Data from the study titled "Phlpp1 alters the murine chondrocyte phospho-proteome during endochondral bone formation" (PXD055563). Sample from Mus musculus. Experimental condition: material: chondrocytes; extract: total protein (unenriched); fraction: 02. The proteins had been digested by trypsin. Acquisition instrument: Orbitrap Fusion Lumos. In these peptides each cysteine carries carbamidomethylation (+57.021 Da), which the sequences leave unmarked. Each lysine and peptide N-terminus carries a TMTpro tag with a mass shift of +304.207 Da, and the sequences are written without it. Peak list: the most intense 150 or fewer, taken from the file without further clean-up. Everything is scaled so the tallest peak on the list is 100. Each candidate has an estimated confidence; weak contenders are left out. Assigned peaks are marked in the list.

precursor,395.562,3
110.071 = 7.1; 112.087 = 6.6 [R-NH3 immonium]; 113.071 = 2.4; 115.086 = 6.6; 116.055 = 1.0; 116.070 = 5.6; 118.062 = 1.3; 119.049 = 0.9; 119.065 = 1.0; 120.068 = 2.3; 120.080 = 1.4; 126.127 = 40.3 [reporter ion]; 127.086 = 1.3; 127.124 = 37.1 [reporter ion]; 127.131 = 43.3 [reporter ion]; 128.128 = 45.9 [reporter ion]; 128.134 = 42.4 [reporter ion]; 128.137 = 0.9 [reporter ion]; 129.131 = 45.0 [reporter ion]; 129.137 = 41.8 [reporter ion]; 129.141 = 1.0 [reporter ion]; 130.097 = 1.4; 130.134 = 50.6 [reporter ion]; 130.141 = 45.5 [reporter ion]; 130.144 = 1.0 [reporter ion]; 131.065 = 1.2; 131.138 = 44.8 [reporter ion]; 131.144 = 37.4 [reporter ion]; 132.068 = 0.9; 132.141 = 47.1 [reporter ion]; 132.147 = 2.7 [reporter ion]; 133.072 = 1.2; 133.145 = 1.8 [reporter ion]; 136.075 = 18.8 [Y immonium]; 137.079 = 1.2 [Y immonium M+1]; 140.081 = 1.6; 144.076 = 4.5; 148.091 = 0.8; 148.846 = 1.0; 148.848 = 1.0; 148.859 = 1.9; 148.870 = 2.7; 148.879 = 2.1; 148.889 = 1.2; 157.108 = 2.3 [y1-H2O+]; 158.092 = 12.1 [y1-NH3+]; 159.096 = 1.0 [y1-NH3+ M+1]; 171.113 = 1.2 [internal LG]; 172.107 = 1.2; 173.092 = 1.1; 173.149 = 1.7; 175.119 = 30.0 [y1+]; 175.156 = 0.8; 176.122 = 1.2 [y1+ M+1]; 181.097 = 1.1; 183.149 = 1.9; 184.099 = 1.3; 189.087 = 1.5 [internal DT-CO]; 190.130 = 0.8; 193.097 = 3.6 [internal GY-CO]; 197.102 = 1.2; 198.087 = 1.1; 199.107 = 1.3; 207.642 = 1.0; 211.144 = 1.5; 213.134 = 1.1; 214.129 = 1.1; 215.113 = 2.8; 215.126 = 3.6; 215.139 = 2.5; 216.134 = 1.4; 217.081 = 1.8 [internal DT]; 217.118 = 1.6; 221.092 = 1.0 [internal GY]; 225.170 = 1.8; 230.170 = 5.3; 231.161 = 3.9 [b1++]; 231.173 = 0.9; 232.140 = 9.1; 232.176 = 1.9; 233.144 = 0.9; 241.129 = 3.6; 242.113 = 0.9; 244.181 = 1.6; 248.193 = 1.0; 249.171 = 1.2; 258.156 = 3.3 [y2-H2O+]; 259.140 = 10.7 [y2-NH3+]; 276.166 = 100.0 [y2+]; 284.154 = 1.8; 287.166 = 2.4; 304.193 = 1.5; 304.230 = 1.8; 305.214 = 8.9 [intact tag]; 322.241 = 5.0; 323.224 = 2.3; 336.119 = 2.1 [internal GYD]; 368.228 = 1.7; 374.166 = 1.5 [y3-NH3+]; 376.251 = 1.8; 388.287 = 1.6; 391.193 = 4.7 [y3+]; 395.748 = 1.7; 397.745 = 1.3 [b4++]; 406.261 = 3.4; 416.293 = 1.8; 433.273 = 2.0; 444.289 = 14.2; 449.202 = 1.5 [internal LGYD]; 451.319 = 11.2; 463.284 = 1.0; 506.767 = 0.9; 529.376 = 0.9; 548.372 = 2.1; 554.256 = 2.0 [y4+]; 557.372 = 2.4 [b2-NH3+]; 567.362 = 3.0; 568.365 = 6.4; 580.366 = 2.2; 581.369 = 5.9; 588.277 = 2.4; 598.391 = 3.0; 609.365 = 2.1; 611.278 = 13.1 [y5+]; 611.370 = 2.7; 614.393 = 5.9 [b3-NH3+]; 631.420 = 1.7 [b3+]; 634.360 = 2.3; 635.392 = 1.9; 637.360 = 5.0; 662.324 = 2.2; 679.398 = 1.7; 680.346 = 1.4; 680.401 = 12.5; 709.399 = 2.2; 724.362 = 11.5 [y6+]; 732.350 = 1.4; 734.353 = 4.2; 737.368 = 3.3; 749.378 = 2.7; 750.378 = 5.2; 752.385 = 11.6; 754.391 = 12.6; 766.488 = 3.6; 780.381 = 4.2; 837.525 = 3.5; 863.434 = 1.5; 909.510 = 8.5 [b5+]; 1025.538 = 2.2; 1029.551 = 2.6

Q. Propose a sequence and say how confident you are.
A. RLGYDTR, confident, 99%

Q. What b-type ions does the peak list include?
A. b1, b3, b4 and b5.

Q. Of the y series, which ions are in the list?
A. y1, y2, y3, y4, y5 and y6.

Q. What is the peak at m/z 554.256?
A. m/z 554.256 corresponds to y4+, i.e. the last 4 residues (YDTR), charge 1+.

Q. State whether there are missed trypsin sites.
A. Uncut after R1; total 1.